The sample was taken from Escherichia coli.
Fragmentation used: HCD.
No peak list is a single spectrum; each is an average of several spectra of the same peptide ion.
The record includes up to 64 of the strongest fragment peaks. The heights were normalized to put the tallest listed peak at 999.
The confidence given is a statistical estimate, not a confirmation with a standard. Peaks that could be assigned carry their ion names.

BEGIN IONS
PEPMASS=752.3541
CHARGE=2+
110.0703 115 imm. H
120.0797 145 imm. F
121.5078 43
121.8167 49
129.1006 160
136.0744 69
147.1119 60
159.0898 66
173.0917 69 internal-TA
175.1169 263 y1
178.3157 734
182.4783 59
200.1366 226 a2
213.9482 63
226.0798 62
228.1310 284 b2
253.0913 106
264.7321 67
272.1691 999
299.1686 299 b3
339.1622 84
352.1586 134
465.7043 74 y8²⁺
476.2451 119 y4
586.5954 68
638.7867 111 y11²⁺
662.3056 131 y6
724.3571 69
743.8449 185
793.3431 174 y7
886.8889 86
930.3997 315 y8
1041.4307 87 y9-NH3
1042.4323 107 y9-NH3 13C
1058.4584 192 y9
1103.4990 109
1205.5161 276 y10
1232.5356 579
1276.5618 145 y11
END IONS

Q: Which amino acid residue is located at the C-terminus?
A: It is arginine (R).

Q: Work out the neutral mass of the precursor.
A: The calculation (m/z − 1.00728) × 2 returns 1502.694 Da.

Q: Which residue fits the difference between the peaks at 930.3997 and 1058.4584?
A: The gap is 128.0587, which matches glutamine (Q), residue mass 128.0586.

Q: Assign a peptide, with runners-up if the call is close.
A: {"NLAFQHMADTAER": "99%"}

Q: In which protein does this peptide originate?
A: Uncharacterized protein YecA (yecA, P0AD05), residues 77 to 89.

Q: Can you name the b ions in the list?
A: b2 and b3.

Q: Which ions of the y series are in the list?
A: y1, y4, y6, y7, y8, y9, y10 and y11.

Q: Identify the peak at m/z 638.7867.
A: Peak at m/z 638.7867, assigned y11²⁺: the last 11 residues (AFQHMADTAER), charge 2+.